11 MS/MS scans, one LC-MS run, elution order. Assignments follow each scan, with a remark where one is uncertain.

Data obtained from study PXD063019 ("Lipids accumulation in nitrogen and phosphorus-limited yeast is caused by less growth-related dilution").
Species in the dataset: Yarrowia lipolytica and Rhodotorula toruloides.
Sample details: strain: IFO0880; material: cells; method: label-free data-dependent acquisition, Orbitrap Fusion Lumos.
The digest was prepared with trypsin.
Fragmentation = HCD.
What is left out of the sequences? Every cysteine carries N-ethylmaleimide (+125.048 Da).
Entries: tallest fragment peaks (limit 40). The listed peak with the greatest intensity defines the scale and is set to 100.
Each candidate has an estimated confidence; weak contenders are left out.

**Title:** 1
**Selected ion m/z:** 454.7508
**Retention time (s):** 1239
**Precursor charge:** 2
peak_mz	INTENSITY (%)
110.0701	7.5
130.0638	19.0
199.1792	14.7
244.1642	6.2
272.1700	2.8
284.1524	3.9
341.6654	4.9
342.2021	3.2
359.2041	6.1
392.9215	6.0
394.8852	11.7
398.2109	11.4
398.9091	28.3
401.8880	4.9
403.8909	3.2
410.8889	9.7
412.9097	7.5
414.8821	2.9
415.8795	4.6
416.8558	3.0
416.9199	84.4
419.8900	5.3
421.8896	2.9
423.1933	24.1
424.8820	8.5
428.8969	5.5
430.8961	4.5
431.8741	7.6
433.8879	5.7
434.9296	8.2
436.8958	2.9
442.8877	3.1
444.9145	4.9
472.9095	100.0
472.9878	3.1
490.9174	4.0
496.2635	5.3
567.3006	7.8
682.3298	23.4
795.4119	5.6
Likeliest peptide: unknown

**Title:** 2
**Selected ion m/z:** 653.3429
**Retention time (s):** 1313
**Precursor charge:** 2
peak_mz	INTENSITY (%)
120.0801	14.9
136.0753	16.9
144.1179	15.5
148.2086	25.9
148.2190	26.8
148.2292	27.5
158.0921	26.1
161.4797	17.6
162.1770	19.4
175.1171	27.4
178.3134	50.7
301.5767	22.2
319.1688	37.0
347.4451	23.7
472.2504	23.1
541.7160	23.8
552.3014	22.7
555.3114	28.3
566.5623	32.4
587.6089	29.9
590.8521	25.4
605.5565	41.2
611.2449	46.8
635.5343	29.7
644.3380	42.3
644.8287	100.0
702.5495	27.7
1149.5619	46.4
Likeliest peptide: no reliable match

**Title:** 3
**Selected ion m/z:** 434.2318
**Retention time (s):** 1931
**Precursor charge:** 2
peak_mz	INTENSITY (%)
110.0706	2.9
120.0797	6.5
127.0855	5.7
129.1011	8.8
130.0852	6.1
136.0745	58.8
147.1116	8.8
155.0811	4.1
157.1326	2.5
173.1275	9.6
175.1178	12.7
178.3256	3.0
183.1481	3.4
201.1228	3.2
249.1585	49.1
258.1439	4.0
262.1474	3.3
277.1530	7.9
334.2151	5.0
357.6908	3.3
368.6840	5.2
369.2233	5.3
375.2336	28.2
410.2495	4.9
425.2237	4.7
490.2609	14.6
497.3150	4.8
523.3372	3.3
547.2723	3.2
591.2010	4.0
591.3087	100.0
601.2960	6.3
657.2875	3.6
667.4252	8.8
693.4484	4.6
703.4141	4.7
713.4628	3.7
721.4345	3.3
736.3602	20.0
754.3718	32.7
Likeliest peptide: LYTDISR 0.98
Elemental formula: C38H62N10O13
Stretches of unproven order: none
Peaks accounted for: y5+ at 591.3087; immonium Y at 136.0745; a2+ at 249.1585; y6+ at 754.3718; y3+ at 375.2336; y6-H2O+ at 736.3602; y4+ at 490.2609; y1+ at 175.1178; internal IS-CO at 173.1275; b2+ at 277.1530; y6-H2O++ at 368.6840; precursor-H2O++ at 425.2237; y2+ at 262.1474; internal IS at 201.1228

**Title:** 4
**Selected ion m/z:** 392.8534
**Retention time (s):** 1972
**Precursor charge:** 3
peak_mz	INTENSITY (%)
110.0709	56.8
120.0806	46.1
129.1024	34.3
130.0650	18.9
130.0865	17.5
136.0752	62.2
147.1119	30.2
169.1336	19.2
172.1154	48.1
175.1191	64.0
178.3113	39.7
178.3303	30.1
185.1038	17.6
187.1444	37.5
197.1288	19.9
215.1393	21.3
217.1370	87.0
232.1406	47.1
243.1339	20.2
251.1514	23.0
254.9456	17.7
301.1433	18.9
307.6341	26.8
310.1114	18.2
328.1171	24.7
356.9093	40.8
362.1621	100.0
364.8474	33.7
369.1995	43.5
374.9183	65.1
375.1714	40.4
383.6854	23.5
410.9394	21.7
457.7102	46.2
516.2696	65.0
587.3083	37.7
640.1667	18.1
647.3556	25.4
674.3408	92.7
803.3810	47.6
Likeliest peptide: MLEESAFHGR 0.99
Elemental formula: C50H77N15O16S
Stretches of unproven order: M1-E3
Peaks accounted for: y6+ at 674.3408; a2+ at 217.1370; y4+ at 516.2696; y1+ at 175.1191; immonium H at 110.0709; y7+ at 803.3810; y2+ at 232.1406; y8-H2O++ at 457.7102; immonium F at 120.0806; y3+ at 369.1995; y5+ at 587.3083; internal LE-CO at 215.1393; internal LE at 243.1339; y3++ at 185.1038

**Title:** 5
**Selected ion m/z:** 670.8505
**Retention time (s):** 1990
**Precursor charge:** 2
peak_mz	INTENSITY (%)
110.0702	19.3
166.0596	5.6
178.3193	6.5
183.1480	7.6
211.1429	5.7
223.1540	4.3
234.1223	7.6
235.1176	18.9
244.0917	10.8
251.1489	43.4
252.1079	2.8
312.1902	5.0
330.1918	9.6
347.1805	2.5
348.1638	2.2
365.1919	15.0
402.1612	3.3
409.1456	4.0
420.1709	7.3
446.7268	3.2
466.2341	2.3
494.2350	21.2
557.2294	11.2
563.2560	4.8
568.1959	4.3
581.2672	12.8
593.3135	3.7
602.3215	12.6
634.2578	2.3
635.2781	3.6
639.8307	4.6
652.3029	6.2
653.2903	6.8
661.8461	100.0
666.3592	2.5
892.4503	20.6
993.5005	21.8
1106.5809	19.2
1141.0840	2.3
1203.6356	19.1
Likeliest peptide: HPITPEQVYTR 0.90
Elemental formula: C60H93N17O18
Protein match: LamB/YcsF family protein (FGENESH: predicted gene_10.25, A0A0K3CKW7)
Organism: Rhodotorula toruloides
Stretches of unproven order: P5-E6, Q7-R11
Peaks accounted for: precursor-H2O++ at 661.8461; y8+ at 993.5005; y7+ at 892.4503; immonium H at 110.0702; y9+ at 1106.5809; y10+ at 1203.6356; b2+ at 235.1176; y10++ at 602.3215; b3-H2O+ at 330.1918; internal PI-CO at 183.1480; internal PI at 211.1429; internal PIT at 312.1902; y10-H2O++ at 593.3135; y7++ at 446.7268; y5+ at 666.3592

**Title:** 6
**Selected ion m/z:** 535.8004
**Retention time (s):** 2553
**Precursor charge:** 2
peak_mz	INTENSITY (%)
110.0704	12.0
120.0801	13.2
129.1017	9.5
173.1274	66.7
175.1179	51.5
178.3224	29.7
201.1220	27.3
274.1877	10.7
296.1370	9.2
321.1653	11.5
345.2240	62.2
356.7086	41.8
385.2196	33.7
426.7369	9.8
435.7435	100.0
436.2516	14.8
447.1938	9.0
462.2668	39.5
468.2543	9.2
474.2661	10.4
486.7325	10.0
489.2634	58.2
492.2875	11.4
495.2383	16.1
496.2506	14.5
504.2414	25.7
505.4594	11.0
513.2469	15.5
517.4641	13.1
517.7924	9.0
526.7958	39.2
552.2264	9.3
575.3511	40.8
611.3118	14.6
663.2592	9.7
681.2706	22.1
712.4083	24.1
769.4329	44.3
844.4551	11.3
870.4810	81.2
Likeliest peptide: no confident match

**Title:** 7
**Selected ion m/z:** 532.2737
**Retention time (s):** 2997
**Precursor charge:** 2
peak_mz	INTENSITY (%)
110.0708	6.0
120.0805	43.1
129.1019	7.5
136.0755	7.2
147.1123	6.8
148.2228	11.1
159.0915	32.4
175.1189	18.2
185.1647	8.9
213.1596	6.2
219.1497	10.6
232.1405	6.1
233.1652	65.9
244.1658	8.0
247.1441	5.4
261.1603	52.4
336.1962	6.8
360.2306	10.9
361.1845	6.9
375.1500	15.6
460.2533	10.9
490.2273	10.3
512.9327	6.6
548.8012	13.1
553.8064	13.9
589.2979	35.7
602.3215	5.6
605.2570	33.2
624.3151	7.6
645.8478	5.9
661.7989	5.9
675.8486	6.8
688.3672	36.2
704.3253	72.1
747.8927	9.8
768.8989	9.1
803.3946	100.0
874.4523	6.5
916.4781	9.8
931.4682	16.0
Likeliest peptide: FLVVDEADR 0.99
Elemental formula: C47H74N12O16
Stretches of unproven order: A7-D8
Peaks accounted for: y7+ at 803.3946; y6+ at 704.3253; a2+ at 233.1652; b2+ at 261.1603; immonium F at 120.0805; y5+ at 605.2570; y1+ at 175.1189; b3+ at 360.2306; y4+ at 490.2273; y8+ at 916.4781; internal LV-CO at 185.1647; y3+ at 361.1845; internal LV at 213.1596
Probably co-isolated: MGWVEVEGR (2+, m/z 531.75): y2+ at 232.1405; b3+ at 375.1500; y4+ at 460.2533; y5+ at 589.2979; y6+ at 688.3672; y7+ at 874.4523; y8+ at 931.4682

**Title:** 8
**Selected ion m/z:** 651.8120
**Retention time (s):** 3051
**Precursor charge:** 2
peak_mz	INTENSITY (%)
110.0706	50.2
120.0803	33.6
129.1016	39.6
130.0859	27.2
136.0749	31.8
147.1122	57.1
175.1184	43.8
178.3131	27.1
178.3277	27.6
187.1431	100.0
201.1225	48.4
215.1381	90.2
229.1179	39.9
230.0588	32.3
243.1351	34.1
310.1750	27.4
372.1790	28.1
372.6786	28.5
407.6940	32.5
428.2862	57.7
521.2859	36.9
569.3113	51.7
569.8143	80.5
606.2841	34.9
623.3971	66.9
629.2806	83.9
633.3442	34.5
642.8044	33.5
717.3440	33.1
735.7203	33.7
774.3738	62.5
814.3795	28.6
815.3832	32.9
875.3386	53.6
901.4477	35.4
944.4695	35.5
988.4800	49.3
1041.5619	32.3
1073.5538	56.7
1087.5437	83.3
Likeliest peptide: no peptide assigned

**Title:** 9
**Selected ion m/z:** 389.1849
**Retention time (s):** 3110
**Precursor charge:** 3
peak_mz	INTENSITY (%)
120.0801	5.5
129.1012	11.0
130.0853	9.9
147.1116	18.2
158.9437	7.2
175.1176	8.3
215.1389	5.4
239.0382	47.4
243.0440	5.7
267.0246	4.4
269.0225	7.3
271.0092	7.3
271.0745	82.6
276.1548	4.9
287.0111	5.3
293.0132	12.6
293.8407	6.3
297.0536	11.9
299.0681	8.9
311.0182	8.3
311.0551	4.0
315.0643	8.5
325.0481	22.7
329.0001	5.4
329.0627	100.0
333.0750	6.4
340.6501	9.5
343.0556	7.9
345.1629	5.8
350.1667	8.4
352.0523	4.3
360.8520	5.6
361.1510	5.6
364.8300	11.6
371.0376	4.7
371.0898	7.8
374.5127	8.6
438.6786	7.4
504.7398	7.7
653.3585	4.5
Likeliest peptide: not identified

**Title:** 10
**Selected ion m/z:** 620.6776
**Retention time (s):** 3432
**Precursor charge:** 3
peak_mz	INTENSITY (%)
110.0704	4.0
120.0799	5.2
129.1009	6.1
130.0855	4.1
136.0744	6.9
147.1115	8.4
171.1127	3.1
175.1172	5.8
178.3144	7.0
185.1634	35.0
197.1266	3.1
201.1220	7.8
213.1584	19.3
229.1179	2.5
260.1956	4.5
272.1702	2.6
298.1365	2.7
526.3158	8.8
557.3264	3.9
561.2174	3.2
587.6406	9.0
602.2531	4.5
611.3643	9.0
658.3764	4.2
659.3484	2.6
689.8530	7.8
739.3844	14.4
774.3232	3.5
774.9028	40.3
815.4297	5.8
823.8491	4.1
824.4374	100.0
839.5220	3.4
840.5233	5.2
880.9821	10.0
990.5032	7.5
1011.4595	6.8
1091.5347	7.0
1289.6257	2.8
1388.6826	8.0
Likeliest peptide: VIVAVNRFTSDTPAEIK 0.99
Elemental formula: C83H138N22O26
Stretches of unproven order: N6-D11, P13-E15
Peaks accounted for: y15++ at 824.4374; y14++ at 774.9028; a2+ at 185.1634; b2+ at 213.1584; y13++ at 739.3844; y16++ at 880.9821; y1+ at 147.1115; y12++ at 689.8530; y10-NH3+ at 1091.5347; y1-H2O+ at 129.1009; y15-H2O++ at 815.4297; immonium F at 120.0799; y2+ at 260.1956; y6+ at 658.3764; y1-NH3+ at 130.0855; y5+ at 557.3264; internal VA at 171.1127; internal PAE at 298.1365

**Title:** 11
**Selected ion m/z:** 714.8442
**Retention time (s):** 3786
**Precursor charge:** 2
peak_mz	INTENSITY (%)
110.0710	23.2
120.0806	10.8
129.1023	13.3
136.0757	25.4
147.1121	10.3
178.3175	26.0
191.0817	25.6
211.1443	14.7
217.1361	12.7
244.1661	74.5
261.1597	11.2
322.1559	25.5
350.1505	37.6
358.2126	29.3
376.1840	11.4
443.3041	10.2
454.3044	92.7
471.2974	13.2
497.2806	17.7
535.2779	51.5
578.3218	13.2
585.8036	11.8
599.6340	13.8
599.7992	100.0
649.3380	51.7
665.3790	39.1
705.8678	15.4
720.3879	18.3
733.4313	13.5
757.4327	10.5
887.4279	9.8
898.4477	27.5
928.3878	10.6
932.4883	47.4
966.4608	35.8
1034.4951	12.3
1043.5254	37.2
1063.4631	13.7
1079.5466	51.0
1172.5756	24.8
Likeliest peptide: not identified